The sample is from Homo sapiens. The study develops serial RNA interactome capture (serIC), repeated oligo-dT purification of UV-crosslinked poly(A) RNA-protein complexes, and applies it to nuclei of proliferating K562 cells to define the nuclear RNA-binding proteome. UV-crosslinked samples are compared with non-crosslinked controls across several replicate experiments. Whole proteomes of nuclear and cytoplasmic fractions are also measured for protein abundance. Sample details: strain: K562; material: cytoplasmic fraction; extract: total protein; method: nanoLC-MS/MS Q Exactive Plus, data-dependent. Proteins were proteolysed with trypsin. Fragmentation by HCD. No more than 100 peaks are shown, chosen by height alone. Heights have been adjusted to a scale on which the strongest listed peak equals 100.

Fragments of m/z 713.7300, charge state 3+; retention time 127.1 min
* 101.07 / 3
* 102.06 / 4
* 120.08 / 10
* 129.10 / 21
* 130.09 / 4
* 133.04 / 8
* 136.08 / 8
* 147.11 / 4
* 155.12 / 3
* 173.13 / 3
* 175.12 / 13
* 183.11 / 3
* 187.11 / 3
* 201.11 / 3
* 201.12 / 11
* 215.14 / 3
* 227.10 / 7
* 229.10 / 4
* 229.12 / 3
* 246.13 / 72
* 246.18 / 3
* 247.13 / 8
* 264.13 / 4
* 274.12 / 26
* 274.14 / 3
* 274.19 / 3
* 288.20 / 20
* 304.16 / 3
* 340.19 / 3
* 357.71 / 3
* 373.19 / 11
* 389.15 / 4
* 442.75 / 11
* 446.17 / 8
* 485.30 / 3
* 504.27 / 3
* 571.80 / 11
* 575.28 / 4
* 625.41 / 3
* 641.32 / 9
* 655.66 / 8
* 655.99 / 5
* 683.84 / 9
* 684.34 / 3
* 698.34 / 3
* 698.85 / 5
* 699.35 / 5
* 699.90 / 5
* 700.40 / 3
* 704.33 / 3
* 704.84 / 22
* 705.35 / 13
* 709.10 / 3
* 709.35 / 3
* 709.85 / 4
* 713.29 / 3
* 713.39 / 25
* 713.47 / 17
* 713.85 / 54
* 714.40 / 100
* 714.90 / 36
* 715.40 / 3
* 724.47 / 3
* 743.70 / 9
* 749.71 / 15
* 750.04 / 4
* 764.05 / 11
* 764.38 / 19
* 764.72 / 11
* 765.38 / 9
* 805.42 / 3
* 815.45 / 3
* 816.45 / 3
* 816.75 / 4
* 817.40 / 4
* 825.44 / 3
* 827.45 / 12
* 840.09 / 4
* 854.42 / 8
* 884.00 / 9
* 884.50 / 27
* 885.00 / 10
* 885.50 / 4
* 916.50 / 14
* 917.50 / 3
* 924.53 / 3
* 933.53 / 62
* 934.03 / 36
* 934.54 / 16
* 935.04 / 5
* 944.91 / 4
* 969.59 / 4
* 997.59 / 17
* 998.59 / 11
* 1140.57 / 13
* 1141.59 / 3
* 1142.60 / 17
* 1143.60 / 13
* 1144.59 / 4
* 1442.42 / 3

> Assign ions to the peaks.
102.06: imm E; 129.10: y1-H2O; 130.09: y1-NH3; 133.04: a1; 147.11: y1; 201.12: EV-CO internal; 227.10: PE internal; 229.12: EV internal; 246.13: a2; 246.18: y2; 247.13: a2 iso1; 274.12: b2; 340.19: EIP internal; 357.71: y6++; 373.19: b3; 442.75: b7++; 504.27: y4; 571.80: y10++; 815.45: y7; 816.45: y7 iso1; 827.45: y14++; 884.00: y15++; 884.50: b7; 885.50: b7 iso1; 916.50: y8; 924.53: y16-H2O++; 933.53: y16++; 934.03: y16++ iso1; 934.54: y16++ iso2; 935.04: y16++ iso3; 969.59: a8; 997.59: b8; 998.59: b8 iso1; 1142.60: y10; 1143.60: y10 iso1; 1144.59: y10 iso2

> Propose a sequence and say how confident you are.
C[+57.0215]IVILREIPETTPIEEVK
Reliability: secure